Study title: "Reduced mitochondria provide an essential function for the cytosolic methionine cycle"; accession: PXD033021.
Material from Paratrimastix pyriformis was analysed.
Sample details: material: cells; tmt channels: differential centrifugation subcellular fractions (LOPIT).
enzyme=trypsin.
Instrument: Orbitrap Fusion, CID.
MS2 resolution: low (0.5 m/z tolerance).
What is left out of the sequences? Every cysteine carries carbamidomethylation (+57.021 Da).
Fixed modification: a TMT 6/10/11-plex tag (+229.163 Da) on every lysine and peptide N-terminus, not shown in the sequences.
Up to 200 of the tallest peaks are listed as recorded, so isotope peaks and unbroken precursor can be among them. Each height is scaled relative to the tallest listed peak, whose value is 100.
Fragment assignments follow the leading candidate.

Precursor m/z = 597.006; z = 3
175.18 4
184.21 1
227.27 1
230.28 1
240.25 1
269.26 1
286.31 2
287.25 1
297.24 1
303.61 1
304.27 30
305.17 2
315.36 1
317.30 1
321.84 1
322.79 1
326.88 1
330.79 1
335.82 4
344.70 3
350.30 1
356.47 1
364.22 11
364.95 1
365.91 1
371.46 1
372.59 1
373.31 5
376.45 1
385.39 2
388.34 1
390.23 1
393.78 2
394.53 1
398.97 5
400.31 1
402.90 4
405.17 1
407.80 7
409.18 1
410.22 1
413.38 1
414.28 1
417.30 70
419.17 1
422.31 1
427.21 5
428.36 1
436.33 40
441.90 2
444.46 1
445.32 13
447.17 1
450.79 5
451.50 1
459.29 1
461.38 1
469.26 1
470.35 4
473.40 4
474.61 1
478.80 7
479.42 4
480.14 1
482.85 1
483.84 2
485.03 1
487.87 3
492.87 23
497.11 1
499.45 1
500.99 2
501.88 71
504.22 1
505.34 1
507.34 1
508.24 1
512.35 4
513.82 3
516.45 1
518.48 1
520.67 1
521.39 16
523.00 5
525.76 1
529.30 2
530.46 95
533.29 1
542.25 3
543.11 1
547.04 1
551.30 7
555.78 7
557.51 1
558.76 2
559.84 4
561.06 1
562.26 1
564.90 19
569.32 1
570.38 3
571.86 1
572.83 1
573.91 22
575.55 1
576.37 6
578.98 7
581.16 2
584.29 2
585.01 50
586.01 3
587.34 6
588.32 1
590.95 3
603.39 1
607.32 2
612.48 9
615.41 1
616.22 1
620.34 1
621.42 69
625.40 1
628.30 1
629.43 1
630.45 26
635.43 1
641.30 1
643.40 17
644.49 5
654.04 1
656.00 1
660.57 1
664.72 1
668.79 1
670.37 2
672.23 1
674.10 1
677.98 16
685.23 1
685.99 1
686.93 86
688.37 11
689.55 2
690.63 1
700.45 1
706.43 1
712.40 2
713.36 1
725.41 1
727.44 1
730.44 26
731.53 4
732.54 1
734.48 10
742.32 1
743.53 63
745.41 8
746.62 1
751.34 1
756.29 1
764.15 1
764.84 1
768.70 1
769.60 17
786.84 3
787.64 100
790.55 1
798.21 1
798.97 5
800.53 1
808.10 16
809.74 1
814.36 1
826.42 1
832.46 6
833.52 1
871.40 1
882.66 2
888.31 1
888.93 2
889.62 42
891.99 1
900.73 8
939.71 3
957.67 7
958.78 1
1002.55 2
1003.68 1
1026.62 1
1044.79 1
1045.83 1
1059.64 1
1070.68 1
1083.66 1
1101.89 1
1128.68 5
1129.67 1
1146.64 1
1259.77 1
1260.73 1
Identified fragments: 175.18 (y1), 304.27 (y2), 417.30 (y3), 643.40 (y5), 730.44 (y6), 787.64 (y7), 900.73 (y8), 450.79 (y8^2+), 957.67 (y9), 479.42 (y9^2+), 523.00 (y10^2+), 473.40 (b3), 587.34 (b5), 688.37 (b6), 745.41 (b7), 832.46 (b8), 889.62 (b9), 1002.55 (b10), 501.88 (b10^2+), 573.91 (b12^2+), 686.93 (b14^2+), 743.53 (b15^2+), 808.10 (b16^2+), 769.60 (y7-18), 882.66 (y8-18), 939.71 (y9-18), 670.37 (b6-18), 436.33 (b9-18^2+), 492.87 (b10-18^2+), 521.39 (b11-18^2+), 1128.68 (b12-18), 564.90 (b12-18^2+), 677.98 (b14-18^2+), 734.48 (b15-18^2+), 445.32 (b9^2+ or a3), 530.46 (y4 or b4), 621.42 (b13-18^2+ or y13-18^2+), 630.45 (y13^2+ or b13^2+), 588.32 (b5 iso1), 644.49 (y5 iso1), 689.55 (b6 iso1), 731.53 (y6 iso1), 833.52 (b8 iso1), 958.78 (y9 iso1), 1003.68 (b10 iso1), 1129.67 (b12-18 iso1)
Peptide: SVGGGTGSGLGSLLLER - 99%
Modifications: only the fixed ones; Calculated monoisotopic mass: 1787.9944 Da; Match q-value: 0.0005; Protein match: Tubulin alpha chain (PAPYR_3322, A0ABQ8UMB2); Position in protein: 140-156; Termini: one end was not made by the enzyme; Residues the ladder does not order: S1-G3